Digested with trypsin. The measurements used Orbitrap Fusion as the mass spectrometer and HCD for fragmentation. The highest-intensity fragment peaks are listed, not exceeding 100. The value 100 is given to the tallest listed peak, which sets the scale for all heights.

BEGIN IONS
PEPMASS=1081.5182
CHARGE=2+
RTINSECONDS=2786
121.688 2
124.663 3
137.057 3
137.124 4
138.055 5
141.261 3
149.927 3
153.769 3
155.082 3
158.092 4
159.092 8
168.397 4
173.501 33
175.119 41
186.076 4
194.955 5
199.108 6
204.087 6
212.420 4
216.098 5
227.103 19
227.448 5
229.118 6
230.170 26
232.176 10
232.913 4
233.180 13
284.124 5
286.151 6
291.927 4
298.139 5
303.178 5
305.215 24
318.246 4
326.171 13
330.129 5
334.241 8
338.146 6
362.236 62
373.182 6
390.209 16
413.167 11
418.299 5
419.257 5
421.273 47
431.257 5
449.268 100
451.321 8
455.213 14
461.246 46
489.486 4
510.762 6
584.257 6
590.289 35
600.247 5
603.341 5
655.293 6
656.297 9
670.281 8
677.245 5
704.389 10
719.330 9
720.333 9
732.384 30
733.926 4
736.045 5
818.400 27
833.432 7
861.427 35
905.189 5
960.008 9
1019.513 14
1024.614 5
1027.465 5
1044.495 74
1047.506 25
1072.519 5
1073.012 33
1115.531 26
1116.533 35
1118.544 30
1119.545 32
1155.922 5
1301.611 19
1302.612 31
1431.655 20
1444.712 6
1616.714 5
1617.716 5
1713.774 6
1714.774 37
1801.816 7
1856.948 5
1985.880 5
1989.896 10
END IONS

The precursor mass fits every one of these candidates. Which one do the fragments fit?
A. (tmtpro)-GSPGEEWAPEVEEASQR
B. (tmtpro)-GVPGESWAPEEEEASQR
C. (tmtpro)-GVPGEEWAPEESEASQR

Option A, (tmtpro)-GSPGEEWAPEVEEASQR. Counting the matched b and y ions gives 19 for A, 7 for B and 6 for C.

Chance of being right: 99%
Peak labels:
y1 175.12
y2 303.18
y3 390.21
y4 461.25
y5 590.29
y6 719.33
y7 818.40
y9 1044.50
y10 1115.53
y11 1301.61
y14 1616.71
y15 1713.77
b1 362.24
b2 449.27
b4 603.34
b5 732.38
b6 861.43
b7 1047.51
b8 1118.54
y1-NH3 158.09
y2-NH3 286.15
y3-NH3 373.18
y9-NH3 1027.47
b2-H2O 431.26
a1 334.24
a2 421.27
a5 704.39
a6 833.43
a7 1019.51
prec-H2O++ 1072.52
prec-NH3++ 1073.01
internal PG 155.08
internal PE-CO 199.11
internal SQ 216.10
internal PE 227.10
internal EV 229.12
internal PGE 284.12
internal APE 298.14
internal PEV 326.17
internal EEA 330.13
internal PGEE 413.17
internal PEVE 455.21
internal PEVEE 584.26
internal PEVEEA 655.29
internal PGEEWA 670.28
W immonium 159.09
tag ion 305.22
y10 isotope 1116.53
b8 isotope 1119.55
y14 isotope 1617.72